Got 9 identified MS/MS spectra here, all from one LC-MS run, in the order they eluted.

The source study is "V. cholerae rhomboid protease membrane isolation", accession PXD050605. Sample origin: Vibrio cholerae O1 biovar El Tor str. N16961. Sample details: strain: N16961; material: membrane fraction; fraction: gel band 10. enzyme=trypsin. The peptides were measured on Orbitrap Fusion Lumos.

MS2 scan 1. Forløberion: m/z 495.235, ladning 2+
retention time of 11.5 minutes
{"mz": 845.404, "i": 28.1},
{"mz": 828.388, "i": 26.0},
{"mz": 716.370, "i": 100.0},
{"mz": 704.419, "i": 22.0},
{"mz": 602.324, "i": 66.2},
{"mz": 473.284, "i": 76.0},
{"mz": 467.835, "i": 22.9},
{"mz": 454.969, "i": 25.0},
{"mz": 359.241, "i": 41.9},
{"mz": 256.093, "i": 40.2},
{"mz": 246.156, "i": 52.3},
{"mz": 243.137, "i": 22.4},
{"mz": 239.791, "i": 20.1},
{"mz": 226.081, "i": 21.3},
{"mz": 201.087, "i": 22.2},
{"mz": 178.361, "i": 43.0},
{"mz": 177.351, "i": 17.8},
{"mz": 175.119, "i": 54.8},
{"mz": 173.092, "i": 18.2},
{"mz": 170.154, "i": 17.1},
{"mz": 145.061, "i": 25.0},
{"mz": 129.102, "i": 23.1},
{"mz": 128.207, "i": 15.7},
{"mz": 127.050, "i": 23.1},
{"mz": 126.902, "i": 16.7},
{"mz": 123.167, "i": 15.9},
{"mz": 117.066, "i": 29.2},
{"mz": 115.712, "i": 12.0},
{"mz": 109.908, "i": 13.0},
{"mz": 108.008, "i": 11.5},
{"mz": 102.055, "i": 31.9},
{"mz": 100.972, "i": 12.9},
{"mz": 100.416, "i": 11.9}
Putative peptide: GSENENLAR
How sure: firm, 99%
Protein match: Flagellar protein FliL (VC_2127, Q9KQ74)
Matched peaks:
y6	716.370
y4	473.284
y5	602.324
y1	175.119
y2	246.156
y3	359.241
b3-18	256.093
imm(E)	102.055
a2	117.066
y7	845.404
y7-17	828.388
b2	145.061
b2-18	127.050

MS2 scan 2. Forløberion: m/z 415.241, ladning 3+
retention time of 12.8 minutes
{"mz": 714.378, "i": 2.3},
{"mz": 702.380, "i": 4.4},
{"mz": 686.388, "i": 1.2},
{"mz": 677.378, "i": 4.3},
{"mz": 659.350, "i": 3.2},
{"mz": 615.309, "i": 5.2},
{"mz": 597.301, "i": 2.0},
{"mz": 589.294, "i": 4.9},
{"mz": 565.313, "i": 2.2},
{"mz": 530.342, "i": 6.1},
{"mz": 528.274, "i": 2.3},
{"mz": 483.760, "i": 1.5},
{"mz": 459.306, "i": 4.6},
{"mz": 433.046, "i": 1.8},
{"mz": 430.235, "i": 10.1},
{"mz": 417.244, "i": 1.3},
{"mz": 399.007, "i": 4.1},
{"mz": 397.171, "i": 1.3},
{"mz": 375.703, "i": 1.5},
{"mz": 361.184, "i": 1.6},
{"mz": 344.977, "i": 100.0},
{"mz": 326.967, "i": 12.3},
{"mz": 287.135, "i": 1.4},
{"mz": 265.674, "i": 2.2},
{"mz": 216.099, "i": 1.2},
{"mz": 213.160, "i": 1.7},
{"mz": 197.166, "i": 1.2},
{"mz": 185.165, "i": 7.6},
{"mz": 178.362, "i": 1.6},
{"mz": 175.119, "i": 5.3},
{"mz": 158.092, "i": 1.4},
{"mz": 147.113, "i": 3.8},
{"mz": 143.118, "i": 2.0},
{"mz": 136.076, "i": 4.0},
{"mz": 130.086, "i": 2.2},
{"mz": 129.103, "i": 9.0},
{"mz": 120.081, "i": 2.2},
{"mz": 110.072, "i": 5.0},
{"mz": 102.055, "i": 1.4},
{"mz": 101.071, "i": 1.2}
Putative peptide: RLEESVAGVKR
How sure: good, 90%
Protein match: Large ribosomal RNA subunit accumulation protein YceD (VC_2026, Q9KQH2)
Matched peaks:
y5	530.342
y1	175.119
b5	615.309
y4	459.306
b4	528.274
b6	714.378
y5^2+	265.674
b5-18	597.301
y1-17	158.092
imm(E)	102.055
a6	686.388

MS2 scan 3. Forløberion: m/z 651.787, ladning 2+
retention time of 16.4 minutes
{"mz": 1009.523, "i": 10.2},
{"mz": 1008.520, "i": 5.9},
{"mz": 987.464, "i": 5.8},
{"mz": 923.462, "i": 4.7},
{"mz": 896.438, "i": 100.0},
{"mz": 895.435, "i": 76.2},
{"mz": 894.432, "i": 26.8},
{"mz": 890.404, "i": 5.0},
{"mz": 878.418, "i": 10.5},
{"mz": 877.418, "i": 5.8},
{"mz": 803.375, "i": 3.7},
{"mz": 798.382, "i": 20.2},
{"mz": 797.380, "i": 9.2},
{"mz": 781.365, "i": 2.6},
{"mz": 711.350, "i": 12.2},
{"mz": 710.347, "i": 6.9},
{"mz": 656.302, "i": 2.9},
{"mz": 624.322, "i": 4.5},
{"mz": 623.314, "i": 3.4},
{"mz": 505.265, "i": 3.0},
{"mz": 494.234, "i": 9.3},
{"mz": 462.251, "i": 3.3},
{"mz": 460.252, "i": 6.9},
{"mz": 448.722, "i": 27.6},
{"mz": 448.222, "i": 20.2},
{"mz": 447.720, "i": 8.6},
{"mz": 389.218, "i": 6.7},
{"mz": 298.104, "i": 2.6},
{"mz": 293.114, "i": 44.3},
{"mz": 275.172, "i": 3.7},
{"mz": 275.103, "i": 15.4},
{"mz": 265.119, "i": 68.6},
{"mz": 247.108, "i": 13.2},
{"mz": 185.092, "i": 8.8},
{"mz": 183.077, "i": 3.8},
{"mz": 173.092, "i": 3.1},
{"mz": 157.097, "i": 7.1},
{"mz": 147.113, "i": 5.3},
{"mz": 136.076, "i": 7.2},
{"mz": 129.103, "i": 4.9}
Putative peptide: EADPSFM(+15.99)QYAK
How sure: good, 90%
Protein match: Uncharacterized protein (VC_A0966, Q9KKY4)
Matched peaks:
y8^2+	494.234
imm(Y)	136.076
y8	987.464
y1	147.113
y7	890.404
y1-18	129.103
y8-64	923.462
b2-18	183.077
y6	803.375
a2	173.092
y5	656.302
b3-18	298.104
Further peaks fit a co-eluting peptide: EYLPSSYANGAK (2+), giving y3 275.172, b2 293.114, y5 460.252, y6 623.314, y7 710.347, y8 797.380, y9 894.432

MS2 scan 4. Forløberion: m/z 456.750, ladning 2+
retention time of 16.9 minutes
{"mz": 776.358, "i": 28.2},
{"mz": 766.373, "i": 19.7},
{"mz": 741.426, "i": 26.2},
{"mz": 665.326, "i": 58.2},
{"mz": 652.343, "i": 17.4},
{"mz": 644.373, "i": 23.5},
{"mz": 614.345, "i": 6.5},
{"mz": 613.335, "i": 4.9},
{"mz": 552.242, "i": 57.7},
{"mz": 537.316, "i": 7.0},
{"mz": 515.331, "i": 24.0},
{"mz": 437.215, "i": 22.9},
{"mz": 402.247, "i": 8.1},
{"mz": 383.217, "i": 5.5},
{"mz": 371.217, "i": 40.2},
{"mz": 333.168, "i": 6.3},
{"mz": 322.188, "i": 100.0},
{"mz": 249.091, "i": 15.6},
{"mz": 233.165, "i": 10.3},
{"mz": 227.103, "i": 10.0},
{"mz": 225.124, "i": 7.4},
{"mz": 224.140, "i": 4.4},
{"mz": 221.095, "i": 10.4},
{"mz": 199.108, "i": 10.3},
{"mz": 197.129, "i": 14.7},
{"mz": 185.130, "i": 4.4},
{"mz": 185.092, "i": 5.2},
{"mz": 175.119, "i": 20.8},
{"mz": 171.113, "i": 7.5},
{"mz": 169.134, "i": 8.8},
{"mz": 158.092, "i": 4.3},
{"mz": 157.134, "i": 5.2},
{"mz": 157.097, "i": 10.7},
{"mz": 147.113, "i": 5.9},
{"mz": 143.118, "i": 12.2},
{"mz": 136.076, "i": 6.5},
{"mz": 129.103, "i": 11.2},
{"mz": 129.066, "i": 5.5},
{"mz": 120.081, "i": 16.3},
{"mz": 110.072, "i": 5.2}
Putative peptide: FLDKFSR
How sure: good, 90%
Protein match: P-type Zn(2+) transporter (VC_1033, Q9KT72)
Matched peaks:
y1	175.119
y5	652.343
imm(F)	120.081
a2	233.165
y4	537.316
y6^2+	383.217
y1-17	158.092
Further peaks fit a co-eluting peptide: VAPEINLR (2+), giving b2 171.113, y3 402.247, y4 515.331, y5 644.373, y6 741.426

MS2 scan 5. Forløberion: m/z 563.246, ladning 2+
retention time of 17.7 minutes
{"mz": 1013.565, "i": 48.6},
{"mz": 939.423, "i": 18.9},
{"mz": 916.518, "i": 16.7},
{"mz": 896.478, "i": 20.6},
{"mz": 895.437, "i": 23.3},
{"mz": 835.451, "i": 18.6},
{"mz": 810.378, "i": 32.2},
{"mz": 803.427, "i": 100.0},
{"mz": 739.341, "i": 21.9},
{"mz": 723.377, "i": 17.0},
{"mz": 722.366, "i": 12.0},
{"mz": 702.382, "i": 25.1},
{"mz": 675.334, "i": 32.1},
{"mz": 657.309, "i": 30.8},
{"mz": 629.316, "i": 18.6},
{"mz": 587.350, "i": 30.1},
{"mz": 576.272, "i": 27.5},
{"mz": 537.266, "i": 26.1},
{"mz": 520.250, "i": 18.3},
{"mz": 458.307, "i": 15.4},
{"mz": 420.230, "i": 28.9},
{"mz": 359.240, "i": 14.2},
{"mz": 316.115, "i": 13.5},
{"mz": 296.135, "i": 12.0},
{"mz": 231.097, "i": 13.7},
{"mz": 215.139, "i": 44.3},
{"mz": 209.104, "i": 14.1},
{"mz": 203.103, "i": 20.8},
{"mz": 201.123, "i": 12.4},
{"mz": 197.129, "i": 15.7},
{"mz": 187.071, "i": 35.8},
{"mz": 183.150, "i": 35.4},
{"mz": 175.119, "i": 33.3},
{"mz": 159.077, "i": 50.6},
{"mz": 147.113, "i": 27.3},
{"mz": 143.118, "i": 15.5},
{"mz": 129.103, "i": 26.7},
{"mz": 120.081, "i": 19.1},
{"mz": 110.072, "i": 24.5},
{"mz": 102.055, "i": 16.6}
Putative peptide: ADEYQADWK
How sure: good, 90%
Protein match: Undecaprenyl-diphosphatase (uppP, Q9KUJ4)
Matched peaks:
a2	159.077
b2	187.071
y6	810.378
y1	147.113
y1-18	129.103
y7	939.423
imm(E)	102.055
b3	316.115

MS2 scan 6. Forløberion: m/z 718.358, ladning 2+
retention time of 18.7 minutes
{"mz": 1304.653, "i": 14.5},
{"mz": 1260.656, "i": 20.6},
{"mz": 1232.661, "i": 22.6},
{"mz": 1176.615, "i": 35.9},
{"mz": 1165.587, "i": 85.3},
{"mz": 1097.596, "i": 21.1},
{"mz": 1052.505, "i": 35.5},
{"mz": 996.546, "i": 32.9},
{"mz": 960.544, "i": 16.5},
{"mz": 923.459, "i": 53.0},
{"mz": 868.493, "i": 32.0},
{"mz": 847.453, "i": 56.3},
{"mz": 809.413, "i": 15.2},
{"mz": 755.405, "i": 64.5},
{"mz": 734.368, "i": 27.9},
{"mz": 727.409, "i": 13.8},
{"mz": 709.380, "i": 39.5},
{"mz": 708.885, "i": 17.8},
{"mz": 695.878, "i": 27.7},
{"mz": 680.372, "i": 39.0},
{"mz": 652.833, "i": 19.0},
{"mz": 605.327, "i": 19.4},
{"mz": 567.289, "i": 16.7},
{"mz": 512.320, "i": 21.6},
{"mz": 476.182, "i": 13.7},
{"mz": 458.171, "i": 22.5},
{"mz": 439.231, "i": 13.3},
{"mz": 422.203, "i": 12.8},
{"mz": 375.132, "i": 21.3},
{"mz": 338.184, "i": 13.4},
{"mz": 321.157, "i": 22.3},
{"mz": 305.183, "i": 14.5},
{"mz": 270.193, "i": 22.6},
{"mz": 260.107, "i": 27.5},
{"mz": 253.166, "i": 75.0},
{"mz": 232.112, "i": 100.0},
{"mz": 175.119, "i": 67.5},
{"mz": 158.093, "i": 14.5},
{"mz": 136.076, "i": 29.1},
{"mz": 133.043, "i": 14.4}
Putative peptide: C(+57.02)VDTIIETAQTGK
How sure: firm, 99%
Protein match: Nitrogen regulatory protein P-II (VC_2239, Q9KPX3)
Matched peaks:
a2	232.112
y8	847.453
y11	1176.615
y7	734.368
b2	260.107
b4-18	458.171
b3	375.132
y6	605.327
y9	960.544
y3	305.183
a1	133.043
b4	476.182

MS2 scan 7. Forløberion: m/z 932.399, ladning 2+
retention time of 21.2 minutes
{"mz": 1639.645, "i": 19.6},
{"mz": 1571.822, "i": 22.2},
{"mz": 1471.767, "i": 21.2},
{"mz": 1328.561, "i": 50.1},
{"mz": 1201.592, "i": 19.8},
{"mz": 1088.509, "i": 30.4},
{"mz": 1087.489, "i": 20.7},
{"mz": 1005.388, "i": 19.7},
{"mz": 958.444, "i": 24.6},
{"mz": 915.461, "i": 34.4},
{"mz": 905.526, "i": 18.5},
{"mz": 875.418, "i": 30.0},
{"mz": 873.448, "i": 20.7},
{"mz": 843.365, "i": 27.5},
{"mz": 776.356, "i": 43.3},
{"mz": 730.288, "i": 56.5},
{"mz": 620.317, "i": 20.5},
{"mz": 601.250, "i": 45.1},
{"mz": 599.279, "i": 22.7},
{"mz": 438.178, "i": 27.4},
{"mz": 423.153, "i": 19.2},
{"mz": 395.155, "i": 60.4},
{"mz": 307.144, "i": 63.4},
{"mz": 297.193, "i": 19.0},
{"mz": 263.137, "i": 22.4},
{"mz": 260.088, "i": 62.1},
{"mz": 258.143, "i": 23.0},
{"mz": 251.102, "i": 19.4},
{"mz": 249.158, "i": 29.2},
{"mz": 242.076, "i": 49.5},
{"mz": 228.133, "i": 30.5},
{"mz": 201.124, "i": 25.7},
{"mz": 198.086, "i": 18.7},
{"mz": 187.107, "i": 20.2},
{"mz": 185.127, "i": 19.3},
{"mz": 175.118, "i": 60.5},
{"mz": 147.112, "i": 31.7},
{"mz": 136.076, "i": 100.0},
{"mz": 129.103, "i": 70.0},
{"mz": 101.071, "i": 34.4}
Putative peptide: GSDYIGDQNAIEYMC(+57.02)K
How sure: firm, 99%
Protein match: Succinate dehydrogenase flavoprotein subunit (VC_2089, Q9KQB1)
Matched peaks:
imm(Y)	136.076
y1-18	129.103
y2	307.144
b3	260.088
a4	395.155
y5	730.288
y11	1328.561
b3-18	242.076
y4	601.250
imm(Q)	101.071
y1	147.112
y6	843.365
y3	438.178
b4	423.153

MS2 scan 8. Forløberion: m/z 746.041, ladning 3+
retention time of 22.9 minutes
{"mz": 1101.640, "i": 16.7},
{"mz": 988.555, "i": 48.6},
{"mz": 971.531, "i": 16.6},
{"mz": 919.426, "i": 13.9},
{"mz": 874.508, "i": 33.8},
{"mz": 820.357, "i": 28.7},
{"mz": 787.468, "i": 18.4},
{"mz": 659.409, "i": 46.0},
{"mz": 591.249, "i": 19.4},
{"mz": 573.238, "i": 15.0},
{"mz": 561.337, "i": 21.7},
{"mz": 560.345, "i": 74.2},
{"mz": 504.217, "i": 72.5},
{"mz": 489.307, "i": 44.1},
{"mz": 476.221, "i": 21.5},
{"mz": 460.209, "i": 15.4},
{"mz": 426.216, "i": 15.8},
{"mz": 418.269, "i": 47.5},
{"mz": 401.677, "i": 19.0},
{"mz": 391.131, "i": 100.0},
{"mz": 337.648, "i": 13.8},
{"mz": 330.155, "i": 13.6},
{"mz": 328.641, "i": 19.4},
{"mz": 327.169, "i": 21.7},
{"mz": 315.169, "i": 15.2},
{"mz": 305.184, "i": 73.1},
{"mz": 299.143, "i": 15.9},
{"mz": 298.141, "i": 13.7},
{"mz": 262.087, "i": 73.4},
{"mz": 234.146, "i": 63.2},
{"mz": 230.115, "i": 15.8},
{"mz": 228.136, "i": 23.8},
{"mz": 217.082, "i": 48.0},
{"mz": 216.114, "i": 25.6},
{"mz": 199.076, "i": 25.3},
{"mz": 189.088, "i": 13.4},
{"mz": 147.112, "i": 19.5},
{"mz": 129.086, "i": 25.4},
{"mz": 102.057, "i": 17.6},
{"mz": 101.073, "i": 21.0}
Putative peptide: M(+15.99)NEISTQVSELNSQVAALASK
How sure: firm, 99%
Protein match: Major outer membrane lipoprotein Lpp (lpp, Q9KNA6)
Matched peaks:
b3	391.131
y6	560.345
b2	262.087
y3	305.184
b4	504.217
y2	234.146
y10	988.555
int SE	217.082
y4	418.269
y7	659.409
y5	489.307
y9	874.508
b7	820.357
int QV	228.136
a4	476.221
imm(Q)	101.073
y1	147.112
b5	591.249
y8	787.468
imm(E)	102.057
y11	1101.640
y10-17	971.531
int TQ	230.115
int QVS	315.169
b5-18	573.238
b8	919.426
int ST	189.088

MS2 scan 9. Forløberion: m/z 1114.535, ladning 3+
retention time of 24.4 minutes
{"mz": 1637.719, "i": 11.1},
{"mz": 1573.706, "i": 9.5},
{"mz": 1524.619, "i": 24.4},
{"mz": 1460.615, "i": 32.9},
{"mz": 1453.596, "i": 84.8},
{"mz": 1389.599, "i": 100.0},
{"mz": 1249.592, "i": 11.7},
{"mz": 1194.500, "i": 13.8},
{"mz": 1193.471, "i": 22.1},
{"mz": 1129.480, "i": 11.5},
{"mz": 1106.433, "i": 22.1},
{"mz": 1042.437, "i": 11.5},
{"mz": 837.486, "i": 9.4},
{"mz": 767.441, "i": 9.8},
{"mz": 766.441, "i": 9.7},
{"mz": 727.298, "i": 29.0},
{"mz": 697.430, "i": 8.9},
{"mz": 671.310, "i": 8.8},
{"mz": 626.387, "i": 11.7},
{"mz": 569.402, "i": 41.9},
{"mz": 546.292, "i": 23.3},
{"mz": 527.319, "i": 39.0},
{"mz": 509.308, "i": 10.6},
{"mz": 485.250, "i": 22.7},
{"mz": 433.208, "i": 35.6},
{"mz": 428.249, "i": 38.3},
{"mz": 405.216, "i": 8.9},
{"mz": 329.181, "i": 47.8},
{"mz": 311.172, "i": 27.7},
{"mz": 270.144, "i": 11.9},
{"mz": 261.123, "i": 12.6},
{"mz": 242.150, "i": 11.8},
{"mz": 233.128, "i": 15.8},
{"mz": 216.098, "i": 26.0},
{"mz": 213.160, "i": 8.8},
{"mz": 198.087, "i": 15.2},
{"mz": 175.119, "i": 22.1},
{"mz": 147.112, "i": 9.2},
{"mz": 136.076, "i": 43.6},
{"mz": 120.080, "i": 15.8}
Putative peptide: NTIVVVASASESAALQYLAPYSGC(+57.02)AM(+15.99)GEYFR
How sure: good, 90%
Protein match: ATP synthase subunit alpha (atpA, Q9KNH3)
Matched peaks:
y12	1453.596
b3	329.181
imm(Y)	136.076
b5	527.319
b4	428.249
y12^2+	727.298
b3-18	311.172
b2	216.098
y13	1524.619
y3	485.250
y1	175.119
y9	1106.433
y10	1193.471
imm(F)	120.080
int PY-28	233.128
b2-18	198.087
int PY	261.123
int LQ	242.150
b6	626.387
y10-64	1129.480
y9-64	1042.437
y14	1637.719
b5-18	509.308
b8-18	766.441
y14-64	1573.706
b9-18	837.486
b7	697.430
int LQY	405.216
y5	671.310
int IV	213.160